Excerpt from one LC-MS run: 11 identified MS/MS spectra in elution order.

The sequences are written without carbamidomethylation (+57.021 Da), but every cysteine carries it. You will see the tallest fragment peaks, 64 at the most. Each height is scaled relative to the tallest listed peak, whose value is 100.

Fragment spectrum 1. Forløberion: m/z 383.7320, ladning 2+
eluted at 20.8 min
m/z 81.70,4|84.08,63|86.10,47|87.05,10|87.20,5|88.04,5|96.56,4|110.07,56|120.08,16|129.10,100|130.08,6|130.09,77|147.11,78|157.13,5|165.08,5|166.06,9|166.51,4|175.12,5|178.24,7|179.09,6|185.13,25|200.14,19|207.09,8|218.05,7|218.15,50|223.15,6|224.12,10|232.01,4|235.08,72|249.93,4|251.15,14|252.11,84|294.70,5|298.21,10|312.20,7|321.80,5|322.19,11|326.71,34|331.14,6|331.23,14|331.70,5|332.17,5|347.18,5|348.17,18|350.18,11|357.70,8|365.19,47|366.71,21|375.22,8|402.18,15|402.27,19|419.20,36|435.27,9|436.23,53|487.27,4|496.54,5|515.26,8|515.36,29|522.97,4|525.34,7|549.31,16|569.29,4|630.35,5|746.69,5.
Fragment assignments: 147.11 is y1, 218.15 is y2, 331.23 is y3, 402.27 is y4, 515.36 is y5, 326.71 is y6(2+), 252.11 is b2, 365.19 is b3, 436.23 is b4, 549.31 is b5, 129.10 is y1-H2O, 130.09 is y1-NH3, 200.14 is y2-H2O, 235.08 is b2-NH3, 347.18 is b3-H2O, 348.17 is b3-NH3, 419.20 is b4-NH3, 87.05 is a1, 224.12 is a2, 375.22 is p-NH3(2+), 157.13 is int. LA-CO, 185.13 is int. LA, 223.15 is int. HL-CO, 251.15 is int. HL, 298.21 is int. LAL, 322.19 is int. HLA, 435.27 is int. HLAL, 84.08 is immonium K-NH3, 86.10 is immonium L/I, 110.07 is immonium H
Candidate: NHLALAK (confidence 0.99)
Elemental formula: C34H59N11O9
Explained intensity: 82%
Bonds covered: 6 of 6
Stretches of unproven order: none

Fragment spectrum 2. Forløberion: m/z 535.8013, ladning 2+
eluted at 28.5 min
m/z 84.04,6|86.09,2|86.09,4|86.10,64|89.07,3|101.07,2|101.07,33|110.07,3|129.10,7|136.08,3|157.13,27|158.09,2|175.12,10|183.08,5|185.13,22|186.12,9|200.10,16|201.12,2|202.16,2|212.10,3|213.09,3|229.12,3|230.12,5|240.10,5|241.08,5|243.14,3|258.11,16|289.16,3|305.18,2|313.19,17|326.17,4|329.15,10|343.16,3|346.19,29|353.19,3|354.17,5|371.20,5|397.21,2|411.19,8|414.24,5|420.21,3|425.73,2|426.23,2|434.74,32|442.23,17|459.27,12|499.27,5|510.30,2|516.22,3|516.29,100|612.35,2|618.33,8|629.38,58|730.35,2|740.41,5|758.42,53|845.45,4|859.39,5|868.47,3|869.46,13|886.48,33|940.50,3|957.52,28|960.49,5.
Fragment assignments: 175.12 is y1, 289.16 is y2, 346.19 is y3, 459.27 is y4, 516.29 is y5, 629.38 is y6, 758.42 is y7, 886.48 is y8, 957.52 is y9, 185.13 is b2, 313.19 is b3, 442.23 is b4, 158.09 is y1-NH3, 499.27 is y5-NH3, 612.35 is y6-NH3, 740.41 is y7-H2O, 868.47 is y8-H2O, 869.46 is y8-NH3, 434.74 is y8-H2O(2+), 940.50 is y9-NH3, 157.13 is a2, 414.24 is a4, 200.10 is int. AQ, 230.12 is int. QE-CO, 240.10 is int. QE-H2O, 243.14 is int. EI, 258.11 is int. QE, 329.15 is int. AQE, 353.19 is int. QEI-H2O, 371.20 is int. QEI, 84.04 is immonium E-H2O, 86.10 is immonium L/I, 101.07 is immonium Q
Candidate: IAQEIGLGNR (confidence 0.99)
Elemental formula: C45H79N15O15
Explained intensity: 85%
Bonds covered: 9 of 9
Stretches of unproven order: none

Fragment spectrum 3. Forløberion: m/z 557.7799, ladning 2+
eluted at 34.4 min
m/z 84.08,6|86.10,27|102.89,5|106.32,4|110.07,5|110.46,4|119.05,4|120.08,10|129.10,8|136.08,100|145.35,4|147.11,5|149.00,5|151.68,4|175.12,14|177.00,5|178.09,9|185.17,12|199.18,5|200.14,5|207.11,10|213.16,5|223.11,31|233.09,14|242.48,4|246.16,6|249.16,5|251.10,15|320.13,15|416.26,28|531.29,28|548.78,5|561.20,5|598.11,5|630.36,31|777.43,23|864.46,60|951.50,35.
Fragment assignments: 175.12 is y1, 416.26 is y3, 531.29 is y4, 630.36 is y5, 777.43 is y6, 864.46 is y7, 951.50 is y8, 251.10 is b2, 233.09 is b2-H2O, 320.13 is b3-H2O, 223.11 is a2, 548.78 is p-H2O(2+), 86.10 is immonium L/I, 120.08 is immonium F, 136.08 is immonium Y
Candidate: YSSFVDLQR (confidence 0.99)
Elemental formula: C50H75N13O16
Explained intensity: 77%
Bonds covered: 7 of 8
Stretches of unproven order: L7-Q8

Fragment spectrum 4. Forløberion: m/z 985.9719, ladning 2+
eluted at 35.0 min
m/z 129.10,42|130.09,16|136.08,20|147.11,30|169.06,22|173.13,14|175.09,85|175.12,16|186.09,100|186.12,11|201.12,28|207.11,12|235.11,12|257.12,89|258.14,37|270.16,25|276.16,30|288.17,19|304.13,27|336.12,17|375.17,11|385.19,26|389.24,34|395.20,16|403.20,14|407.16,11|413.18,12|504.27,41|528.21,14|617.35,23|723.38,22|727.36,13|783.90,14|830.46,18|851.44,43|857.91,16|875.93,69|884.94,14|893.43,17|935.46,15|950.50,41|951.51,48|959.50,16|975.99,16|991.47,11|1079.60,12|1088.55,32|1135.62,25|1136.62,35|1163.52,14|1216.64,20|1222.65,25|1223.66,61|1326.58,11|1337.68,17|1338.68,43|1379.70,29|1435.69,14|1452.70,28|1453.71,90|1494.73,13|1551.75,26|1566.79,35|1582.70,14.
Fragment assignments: 147.11 is y1, 276.16 is y2, 389.24 is y3, 504.27 is y4, 617.35 is y5, 830.46 is y7, 959.50 is y8, 1088.55 is y9, 1216.64 is y10, 1379.70 is y11, 1494.73 is y12, 1551.75 is y13, 857.91 is y14(2+), 893.43 is y15(2+), 186.09 is b2, 257.12 is b3, 1582.70 is b14, 129.10 is y1-H2O, 130.09 is y1-NH3, 258.14 is y2-H2O, 169.06 is b2-NH3, 336.12 is int. YGD, 407.16 is int. AYGD, 136.08 is immonium Y
Candidate: GQAYGDYKEENVLDLEK (confidence 0.99)
Elemental formula: C86H131N21O32
Explained intensity: 40%
Bonds covered: 14 of 16
Stretches of unproven order: G1-Q2, N11-V12

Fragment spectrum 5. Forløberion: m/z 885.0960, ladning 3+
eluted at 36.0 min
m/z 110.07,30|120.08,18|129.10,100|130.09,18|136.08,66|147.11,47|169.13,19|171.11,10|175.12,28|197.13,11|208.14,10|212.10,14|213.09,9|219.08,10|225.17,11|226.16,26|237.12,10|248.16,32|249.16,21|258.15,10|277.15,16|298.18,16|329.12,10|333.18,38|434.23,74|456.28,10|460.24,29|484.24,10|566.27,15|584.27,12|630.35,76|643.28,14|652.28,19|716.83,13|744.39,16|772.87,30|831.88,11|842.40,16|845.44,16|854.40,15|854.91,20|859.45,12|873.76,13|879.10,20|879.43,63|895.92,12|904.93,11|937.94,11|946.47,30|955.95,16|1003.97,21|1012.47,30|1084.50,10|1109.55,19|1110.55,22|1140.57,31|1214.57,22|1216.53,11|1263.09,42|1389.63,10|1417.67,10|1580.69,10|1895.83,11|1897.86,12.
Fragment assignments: 147.11 is y1, 333.18 is y3, 434.23 is y4, 630.35 is y6, 744.39 is y7, 845.44 is y8, 946.47 is y9, 1109.55 is y10, 1214.57 is y21(2+), 1263.09 is y22(2+), 842.40 is y22(3+), 226.16 is b2, 584.27 is b5, 772.87 is b13(2+), 854.40 is b14(2+), 904.93 is b15(2+), 1012.47 is b17(2+), 129.10 is y1-H2O, 130.09 is y1-NH3, 258.15 is y2-H2O, 208.14 is b2-H2O, 895.92 is b15-H2O(2+), 1003.97 is b17-NH3(2+), 879.43 is p-NH3(3+), 169.13 is int. PV-CO, 197.13 is int. PV, 212.10 is int. PN, 249.16 is int. LY-CO, 277.15 is int. LY, 298.18 is int. PVT, 484.24 is int. PVTGE, 120.08 is immonium F, 136.08 is immonium Y, 854.91 is b14(2+) 13C, 1110.55 is y10 13C
Candidate: KPNEDEQRAFESLYTTNPVTGEK (confidence 0.99)
Elemental formula: C114H177N31O42
Explained intensity: 69%
Bonds covered: 11 of 22
Stretches of unproven order: N3-D5, E6-L13, P18-V19, G21-E22

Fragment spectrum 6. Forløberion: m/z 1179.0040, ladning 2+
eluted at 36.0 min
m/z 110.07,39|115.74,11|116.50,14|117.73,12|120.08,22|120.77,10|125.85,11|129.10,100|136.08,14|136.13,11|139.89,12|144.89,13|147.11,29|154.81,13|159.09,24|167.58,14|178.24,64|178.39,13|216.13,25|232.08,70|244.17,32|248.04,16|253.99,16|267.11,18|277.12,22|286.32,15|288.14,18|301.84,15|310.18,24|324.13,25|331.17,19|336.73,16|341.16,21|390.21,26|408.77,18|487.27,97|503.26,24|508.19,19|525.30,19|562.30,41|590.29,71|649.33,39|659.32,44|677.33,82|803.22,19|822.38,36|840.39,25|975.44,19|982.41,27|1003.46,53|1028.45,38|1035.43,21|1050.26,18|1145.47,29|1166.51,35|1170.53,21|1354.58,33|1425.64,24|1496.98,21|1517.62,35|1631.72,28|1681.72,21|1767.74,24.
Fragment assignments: 147.11 is y1, 310.18 is y2, 525.30 is y4, 1028.45 is y9, 1354.58 is y11, 1767.74 is y14, 590.29 is b5, 677.33 is b6, 840.39 is b7, 1003.46 is b8, 1166.51 is b9, 129.10 is y1-H2O, 659.32 is b6-H2O, 822.38 is b7-H2O, 562.30 is a5, 649.33 is a6, 110.07 is immonium H, 136.08 is immonium Y
Candidate: (pyro)-QLVEHSYYYYSGDDESKYK (confidence 0.90)
Elemental formula: C108H145N23O37
Explained intensity: 42%
Bonds covered: 9 of 18
Stretches of unproven order: Q1-H5, S11-E15, S16-K17

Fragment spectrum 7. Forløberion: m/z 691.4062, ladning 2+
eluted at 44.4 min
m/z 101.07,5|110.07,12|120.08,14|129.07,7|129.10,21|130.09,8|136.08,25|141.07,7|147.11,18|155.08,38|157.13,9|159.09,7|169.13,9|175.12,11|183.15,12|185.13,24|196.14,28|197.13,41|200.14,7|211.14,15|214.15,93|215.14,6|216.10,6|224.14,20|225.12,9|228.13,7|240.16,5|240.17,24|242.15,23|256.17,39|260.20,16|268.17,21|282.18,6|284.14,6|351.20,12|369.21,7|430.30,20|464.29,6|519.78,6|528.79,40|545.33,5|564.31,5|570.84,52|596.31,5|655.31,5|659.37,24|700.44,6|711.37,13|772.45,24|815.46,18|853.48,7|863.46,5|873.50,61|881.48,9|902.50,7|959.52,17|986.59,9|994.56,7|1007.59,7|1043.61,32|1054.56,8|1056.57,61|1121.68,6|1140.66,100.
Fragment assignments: 147.11 is y1, 260.20 is y2, 430.30 is y4, 545.33 is y5, 659.37 is y6, 772.45 is y7, 873.50 is y8, 986.59 is y9, 1043.61 is y10, 1140.66 is y11, 570.84 is y11(2+), 242.15 is b2, 129.10 is y1-H2O, 130.09 is y1-NH3, 224.14 is b2-H2O, 225.12 is b2-NH3, 101.07 is a1, 214.15 is a2, 155.08 is int. PG, 183.15 is int. LP-CO, 197.13 is int. IT-H2O, 200.14 is int. IN-CO, 211.14 is int. LP, 215.14 is int. IT, 228.13 is int. IN, 268.17 is int. LPG, 369.21 is int. PGIT
Candidate: QLPGITINDGIIK (confidence 0.99)
Elemental formula: C62H108N16O19
Explained intensity: 59%
Bonds covered: 10 of 12
Stretches of unproven order: Q1-L2, G10-I11

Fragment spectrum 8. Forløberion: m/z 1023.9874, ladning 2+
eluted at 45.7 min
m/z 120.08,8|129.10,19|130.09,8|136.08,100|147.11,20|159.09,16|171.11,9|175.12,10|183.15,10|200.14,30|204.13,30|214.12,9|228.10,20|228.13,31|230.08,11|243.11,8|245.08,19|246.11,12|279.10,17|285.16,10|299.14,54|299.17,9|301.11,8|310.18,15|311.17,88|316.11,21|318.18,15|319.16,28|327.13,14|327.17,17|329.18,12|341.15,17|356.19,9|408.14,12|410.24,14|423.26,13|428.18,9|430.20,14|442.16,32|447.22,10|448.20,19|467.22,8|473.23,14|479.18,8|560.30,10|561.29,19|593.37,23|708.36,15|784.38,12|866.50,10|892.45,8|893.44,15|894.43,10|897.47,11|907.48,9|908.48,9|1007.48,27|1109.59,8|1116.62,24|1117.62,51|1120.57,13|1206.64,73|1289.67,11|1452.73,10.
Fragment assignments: 147.11 is y1, 310.18 is y2, 423.26 is y3, 593.37 is y5, 866.50 is y8, 1109.59 is y11, 1206.64 is y12, 246.11 is b3, 129.10 is y1-H2O, 130.09 is y1-NH3, 1289.67 is y13-CH4SO, 1452.73 is y14-CH4SO, 228.10 is b3-H2O, 327.17 is b4-H2O, 341.15 is int. PGGE, 428.18 is int. PGGES, 136.08 is immonium Y, 159.09 is immonium W
Candidate: TGSVWYM(ox)PGGESSVGLLYK (confidence 0.90)
Elemental formula: C93H139N21O29S
Explained intensity: 33%
Bonds covered: 8 of 18
Stretches of unproven order: T1-S3, V4-M7, G9-E11, S12-V14, G15-L16

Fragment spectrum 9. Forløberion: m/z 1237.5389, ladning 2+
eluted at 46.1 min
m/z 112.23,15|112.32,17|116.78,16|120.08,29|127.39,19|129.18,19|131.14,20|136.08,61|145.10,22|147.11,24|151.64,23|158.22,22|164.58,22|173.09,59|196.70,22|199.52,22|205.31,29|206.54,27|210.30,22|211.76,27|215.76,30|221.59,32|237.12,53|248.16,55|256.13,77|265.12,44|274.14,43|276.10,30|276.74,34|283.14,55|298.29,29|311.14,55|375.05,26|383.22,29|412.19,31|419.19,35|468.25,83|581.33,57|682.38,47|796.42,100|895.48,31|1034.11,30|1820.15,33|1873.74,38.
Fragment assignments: 147.11 is y1, 248.16 is y2, 468.25 is y4, 581.33 is y5, 682.38 is y6, 796.42 is y7, 895.48 is y8, 173.09 is b2, 274.14 is b3, 256.13 is b3-H2O, 419.19 is b4-H2O, 145.10 is a2, 237.12 is int. TY-CO, 265.12 is int. TY, 283.14 is int. YF-CO, 311.14 is int. YF, 412.19 is int. TYF, 120.08 is immonium F, 136.08 is immonium Y
Candidate: TATYFYYDDEM(ox)YVNTIGYTK (confidence 0.90)
Elemental formula: C114H156N22O38S
Explained intensity: 60%
Bonds covered: 9 of 19
Stretches of unproven order: T1-A2, Y4-Y12, G17-Y18

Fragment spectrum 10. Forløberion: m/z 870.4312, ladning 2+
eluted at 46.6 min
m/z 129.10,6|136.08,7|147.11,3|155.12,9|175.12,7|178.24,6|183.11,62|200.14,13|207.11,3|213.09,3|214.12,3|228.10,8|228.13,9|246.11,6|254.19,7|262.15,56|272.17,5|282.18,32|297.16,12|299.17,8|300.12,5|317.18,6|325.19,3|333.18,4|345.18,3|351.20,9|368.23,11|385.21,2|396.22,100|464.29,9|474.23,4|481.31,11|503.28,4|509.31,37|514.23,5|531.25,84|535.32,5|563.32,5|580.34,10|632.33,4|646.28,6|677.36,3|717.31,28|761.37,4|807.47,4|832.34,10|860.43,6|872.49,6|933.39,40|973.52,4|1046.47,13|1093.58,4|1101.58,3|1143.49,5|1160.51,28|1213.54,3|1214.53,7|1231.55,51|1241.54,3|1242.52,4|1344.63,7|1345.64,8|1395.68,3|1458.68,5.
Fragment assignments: 147.11 is y1, 333.18 is y3, 503.28 is y5, 632.33 is y6, 761.37 is y7, 860.43 is y8, 973.52 is y9, 1101.58 is y10, 1395.68 is y12, 246.11 is b3, 345.18 is b4, 129.10 is y1-H2O, 228.10 is b3-H2O, 317.18 is a4, 136.08 is immonium Y
Candidate: STGVYMQLVEEGIGEK (confidence 0.90)
Elemental formula: C75H122N18O27S
Explained intensity: 9%
Bonds covered: 10 of 15
Stretches of unproven order: S1-G3, Y5-M6, G12-I13, G14-E15

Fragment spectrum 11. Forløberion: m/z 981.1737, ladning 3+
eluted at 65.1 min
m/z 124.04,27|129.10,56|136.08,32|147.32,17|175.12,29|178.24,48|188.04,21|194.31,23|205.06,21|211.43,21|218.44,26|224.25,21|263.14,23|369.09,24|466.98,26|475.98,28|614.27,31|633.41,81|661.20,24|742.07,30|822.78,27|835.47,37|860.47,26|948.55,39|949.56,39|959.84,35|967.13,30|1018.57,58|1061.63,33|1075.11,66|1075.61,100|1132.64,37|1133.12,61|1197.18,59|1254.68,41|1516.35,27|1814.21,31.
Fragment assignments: 175.12 is y1, 633.41 is y5, 835.47 is y7, 948.55 is y8, 1061.63 is y9, 1018.57 is y17(2+), 1075.11 is y18(2+), 1132.64 is y19(2+), 205.06 is b2, 860.47 is y15-NH3(2+), 614.27 is b6-CH4SO, 959.84 is p-CH4SO(3+), 136.08 is immonium Y, 949.56 is y8 13C, 1075.61 is y18(2+) 13C
Candidate: GM(ox)ETDKDIWIRDGLYALISDVLFVR (confidence 0.90)
Elemental formula: C133H209N33O40S
Explained intensity: 49%
Bonds covered: 9 of 24
Stretches of unproven order: G1-M2, E3-K6, W9-A16, S19-D20, V21-V24

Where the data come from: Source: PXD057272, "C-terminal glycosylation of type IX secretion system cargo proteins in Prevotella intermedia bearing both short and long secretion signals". The sample is from Prevotella intermedia ATCC 25611 = DSM 20706. Sample details: strain: ATCC 25611; medium: brain-heart infusion and tryptic soy broth with hemin, vitamin K and cysteine; time: 24 h growth. Digest: trypsin. Acquired on Orbitrap Fusion Lumos.